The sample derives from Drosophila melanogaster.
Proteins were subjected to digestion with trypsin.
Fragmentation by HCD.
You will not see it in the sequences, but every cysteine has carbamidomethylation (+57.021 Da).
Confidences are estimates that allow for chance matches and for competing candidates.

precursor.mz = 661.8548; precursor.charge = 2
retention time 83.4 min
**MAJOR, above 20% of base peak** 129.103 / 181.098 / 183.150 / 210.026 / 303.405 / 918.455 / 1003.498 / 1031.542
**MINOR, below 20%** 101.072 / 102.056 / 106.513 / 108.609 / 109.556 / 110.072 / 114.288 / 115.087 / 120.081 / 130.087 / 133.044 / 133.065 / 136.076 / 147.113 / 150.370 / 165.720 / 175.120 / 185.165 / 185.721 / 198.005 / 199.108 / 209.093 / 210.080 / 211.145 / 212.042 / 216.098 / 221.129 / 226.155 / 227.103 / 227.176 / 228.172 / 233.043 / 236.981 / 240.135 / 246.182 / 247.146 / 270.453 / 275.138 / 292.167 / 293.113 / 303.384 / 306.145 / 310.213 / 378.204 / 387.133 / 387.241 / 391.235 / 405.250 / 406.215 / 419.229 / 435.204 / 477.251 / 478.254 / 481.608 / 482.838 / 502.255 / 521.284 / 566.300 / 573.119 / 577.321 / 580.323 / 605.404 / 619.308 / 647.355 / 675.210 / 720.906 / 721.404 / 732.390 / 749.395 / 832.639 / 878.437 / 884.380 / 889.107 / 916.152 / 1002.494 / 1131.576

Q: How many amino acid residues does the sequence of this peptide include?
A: Residues: 11.

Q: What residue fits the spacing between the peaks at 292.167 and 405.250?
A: Gap: 113.083 | Match: leucine or isoleucine (L/I) | Residue mass: 113.084

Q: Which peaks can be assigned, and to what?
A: y1 (175.12) | y5 (619.31) | y6 (732.39) | y8 (918.46) | y9 (1031.54) | y10^2 (580.32) | b2 (292.17) | b3 (405.25) | b2-NH3 (275.14) | b3-H2O (387.24) | immonium E (102.06) | immonium Y (136.08)

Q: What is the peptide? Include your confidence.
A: YKIGELVESER, probability 0.99

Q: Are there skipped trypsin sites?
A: 1, located after K2.